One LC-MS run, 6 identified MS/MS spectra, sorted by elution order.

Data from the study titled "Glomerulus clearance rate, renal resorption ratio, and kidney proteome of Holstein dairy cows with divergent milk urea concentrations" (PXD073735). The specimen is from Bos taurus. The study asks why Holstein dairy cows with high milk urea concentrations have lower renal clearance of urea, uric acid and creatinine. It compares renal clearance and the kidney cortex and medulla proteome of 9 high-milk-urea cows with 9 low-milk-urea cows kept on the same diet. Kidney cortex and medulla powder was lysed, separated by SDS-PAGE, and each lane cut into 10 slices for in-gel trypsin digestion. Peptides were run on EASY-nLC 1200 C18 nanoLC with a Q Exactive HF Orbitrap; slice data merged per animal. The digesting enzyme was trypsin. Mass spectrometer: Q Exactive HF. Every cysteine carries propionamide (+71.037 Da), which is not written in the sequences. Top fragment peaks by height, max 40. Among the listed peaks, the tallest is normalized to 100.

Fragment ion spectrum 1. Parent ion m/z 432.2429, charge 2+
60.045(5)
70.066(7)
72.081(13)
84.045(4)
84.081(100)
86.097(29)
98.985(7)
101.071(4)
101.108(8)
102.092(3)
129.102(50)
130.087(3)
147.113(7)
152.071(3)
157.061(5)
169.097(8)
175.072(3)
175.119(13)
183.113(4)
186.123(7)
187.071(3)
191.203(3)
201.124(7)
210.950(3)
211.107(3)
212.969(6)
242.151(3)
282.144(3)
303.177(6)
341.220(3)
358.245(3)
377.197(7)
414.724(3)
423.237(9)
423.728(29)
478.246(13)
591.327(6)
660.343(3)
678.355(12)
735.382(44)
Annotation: 175.12 = y1 +R; 377.20 = y3 +AM; 478.25 = y4 +T; 591.33 = y5 +L; 678.36 = y6 +S; 735.38 = y7 +G; 186.12 = b2 +KG; 169.10 = b2-NH3; 101.11 = a1; 423.24 = parent-H2O²⁺; 423.73 = parent-NH3²⁺; 183.11 = int. SL-H2O; 201.12 = int. SL; 60.05 = immonium S; 84.08 = immonium K-NH3; 86.10 = immonium L/I
Hits:
- KGSLTAMR | high
PTMs: none | Molecular formula: C35H66N12O11S | Theoretical neutral mass: 862.4695 Da | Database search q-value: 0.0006 | From protein: Glutathione S-transferase kappa (GSTK1, A0AAA9TW47) | Position in protein: 94-101 | Measured neutral mass: 862.471 Da | Order not fixed by the main ion series: A6-M7

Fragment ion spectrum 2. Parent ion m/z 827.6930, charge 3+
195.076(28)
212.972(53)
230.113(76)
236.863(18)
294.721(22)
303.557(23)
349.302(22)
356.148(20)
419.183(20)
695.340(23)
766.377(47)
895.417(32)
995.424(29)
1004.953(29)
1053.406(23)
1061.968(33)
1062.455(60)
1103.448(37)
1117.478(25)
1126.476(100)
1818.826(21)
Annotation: 419.18 = y3 +RED; 695.34 = y5 +YL; 766.38 = y6 +A; 895.42 = y7 +E; 1061.97 = y18²⁺; 1126.48 = y19²⁺ +E; 230.11 = b2 +TQ; 1103.45 = b10; 995.42 = y17-H2O²⁺; 1117.48 = y19-H2O²⁺; 356.15 = int. EPE
Hits:
- TQEDGSERAEPEEQEAYLRED | fairly high
PTMs: none | Molecular formula: C100H153N29O45 | Theoretical neutral mass: 2480.0575 Da | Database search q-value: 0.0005 | From protein: Diablo IAP-binding mitochondrial protein (DIABLO, A0AAA9T9X9) | Position in protein: 266-286 | Measured neutral mass: 2480.057 Da | Order not fixed by the main ion series: T1-Q2, D4-E10, P11-Q14, Y17-L18, R19-D21

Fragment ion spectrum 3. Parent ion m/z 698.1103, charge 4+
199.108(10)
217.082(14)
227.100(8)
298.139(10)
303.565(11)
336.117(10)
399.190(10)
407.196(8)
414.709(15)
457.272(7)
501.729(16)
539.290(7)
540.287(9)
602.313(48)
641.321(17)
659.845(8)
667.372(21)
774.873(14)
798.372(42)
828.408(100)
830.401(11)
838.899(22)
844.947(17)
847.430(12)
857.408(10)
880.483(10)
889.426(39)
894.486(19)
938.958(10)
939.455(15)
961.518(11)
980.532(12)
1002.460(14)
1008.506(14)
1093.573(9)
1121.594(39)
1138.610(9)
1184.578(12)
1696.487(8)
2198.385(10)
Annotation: 602.31 = y6; 828.41 = y8 +PE; 414.71 = y8²⁺; 1002.46 = y9 +C; 501.73 = y9²⁺; 798.37 = b8; 1008.51 = b10 +PL; 1121.59 = b11 +I; 844.95 = b17²⁺; 894.49 = b18²⁺ +V; 199.11 = int. PT; 227.10 = int. PE
Hits:
- RPTPGSSDPLIKPSSPAVCPEPSSSPK | fairly high
PTMs: only the fixed ones | Molecular formula: C120H197N33O41S | Theoretical neutral mass: 2788.4065 Da | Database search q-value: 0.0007 | Measured neutral mass: 2788.412 Da | Order not fixed by the main ion series: R1-D8, P9-L10, K12-A17, P20-E21, P22-K27

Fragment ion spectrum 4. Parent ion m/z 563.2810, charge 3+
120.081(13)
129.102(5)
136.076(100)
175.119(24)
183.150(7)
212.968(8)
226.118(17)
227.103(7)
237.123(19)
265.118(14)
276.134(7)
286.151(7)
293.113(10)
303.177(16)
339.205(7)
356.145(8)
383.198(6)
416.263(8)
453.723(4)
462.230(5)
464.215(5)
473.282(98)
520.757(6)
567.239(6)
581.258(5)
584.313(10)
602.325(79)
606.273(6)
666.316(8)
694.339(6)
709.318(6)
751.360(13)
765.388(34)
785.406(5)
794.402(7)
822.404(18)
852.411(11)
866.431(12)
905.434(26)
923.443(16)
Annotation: 175.12 = y1 +R; 303.18 = y2 +Q; 416.26 = y3 +I; 473.28 = y4 +G; 602.33 = y5 +E; 765.39 = y6 +Y; 383.20 = y6²⁺; 866.43 = y7 +T; 339.21 = b3 +LPQ; 694.34 = b6 +PEE; 751.36 = b7 +G; 822.40 = b8 +A; 923.44 = b9 +T; 286.15 = y2-NH3; 584.31 = y5-H2O; 666.32 = y12-H2O²⁺; 905.43 = b9-H2O; 183.15 = a2; 794.40 = a8; 226.12 = int. PQ; 227.10 = int. PE; 237.12 = int. TY-CO; 265.12 = int. TY; 293.11 = int. YE; 356.15 = int. PEE; 581.26 = int. PQPEE; 136.08 = immonium Y
Hits:
- LPQPEEGATYEGIQR | high
PTMs: none | Molecular formula: C73H114N20O26 | Theoretical neutral mass: 1686.8213 Da | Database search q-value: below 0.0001 | From protein: 10-formyltetrahydrofolate dehydrogenase (ALDH1L1, E1BMG9) | Position in protein: 191-205 | Measured neutral mass: 1686.821 Da | Order not fixed by the main ion series: L1-Q3, P4-E6

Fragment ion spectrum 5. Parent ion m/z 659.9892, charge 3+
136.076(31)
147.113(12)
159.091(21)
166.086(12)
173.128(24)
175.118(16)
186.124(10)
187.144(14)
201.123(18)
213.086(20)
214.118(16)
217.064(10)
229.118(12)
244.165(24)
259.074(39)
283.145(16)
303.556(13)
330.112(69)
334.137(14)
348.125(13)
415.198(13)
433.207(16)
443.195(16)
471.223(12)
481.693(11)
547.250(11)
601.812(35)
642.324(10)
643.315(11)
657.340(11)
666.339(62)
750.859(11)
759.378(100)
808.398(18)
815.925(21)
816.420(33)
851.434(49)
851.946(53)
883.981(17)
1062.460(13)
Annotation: 175.12 = y1 +R; 601.81 = y10²⁺; 666.34 = y11²⁺ +E; 759.38 = y12²⁺ +W; 815.93 = y13²⁺ +L; 851.43 = y14²⁺ +A; 348.13 = b3 +EM[Oxidation]A; 657.34 = y11-H2O²⁺; 750.86 = y12-NH3²⁺; 213.09 = b2-CH4SO; 259.07 = b2-H2O; 330.11 = b3-H2O; 443.20 = b4-H2O; 173.13 = int. SL-CO; 201.12 = int. SL; 159.09 = immonium W; 816.42 = y13²⁺ isotope
Hits:
- EM[Oxidation]ALWESLGETWTRPR | fairly high
PTMs: oxidation on M2 | Molecular formula: C87H132N24O27S | Theoretical neutral mass: 1976.9414 Da | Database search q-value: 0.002 | From protein: Epidermal growth factor receptor kinase substrate 8-like protein 2 (EPS8L2, G5E5T1) | Position in protein: 527-542 | Measured neutral mass: 1976.946 Da | Order not fixed by the main ion series: E1-M2, S7-P15

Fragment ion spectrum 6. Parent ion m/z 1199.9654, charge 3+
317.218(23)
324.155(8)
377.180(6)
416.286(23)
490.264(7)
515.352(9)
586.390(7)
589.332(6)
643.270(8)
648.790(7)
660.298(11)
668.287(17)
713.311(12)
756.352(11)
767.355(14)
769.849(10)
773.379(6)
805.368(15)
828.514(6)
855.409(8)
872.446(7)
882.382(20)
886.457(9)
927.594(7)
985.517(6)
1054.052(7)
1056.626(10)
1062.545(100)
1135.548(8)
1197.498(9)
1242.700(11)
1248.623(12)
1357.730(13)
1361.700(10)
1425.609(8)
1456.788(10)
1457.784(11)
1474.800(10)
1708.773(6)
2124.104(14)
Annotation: 317.22 = y3 +IGK; 416.29 = y4 +V; 515.35 = y5 +V; 586.39 = y6 +A; 828.51 = y8 +EL; 927.59 = y9 +V; 1056.63 = y10 +E; 1242.70 = y11 +W; 1357.73 = y12 +D; 1456.79 = y13 +V; 2124.10 = y19; 1062.55 = y19²⁺; 377.18 = b4; 490.26 = b5 +I; 589.33 = b6 +V; 1135.55 = b11; 1248.62 = b12 +I; 1361.70 = b13 +I; 1474.80 = b14 +L; 324.16 = int. PPE; 668.29 = int. PPESQE; 1457.78 = y13 isotope
Hits:
- FASAIVGPYDNIILPPESQEVDWEVELAVVIGK | high
PTMs: none | Molecular formula: C167H257N37O51 | Theoretical neutral mass: 3596.8654 Da | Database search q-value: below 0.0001 | Measured neutral mass: 3596.874 Da | Order not fixed by the main ion series: F1-A4, G7-N11, P15-E20, E26-L27, I31-K33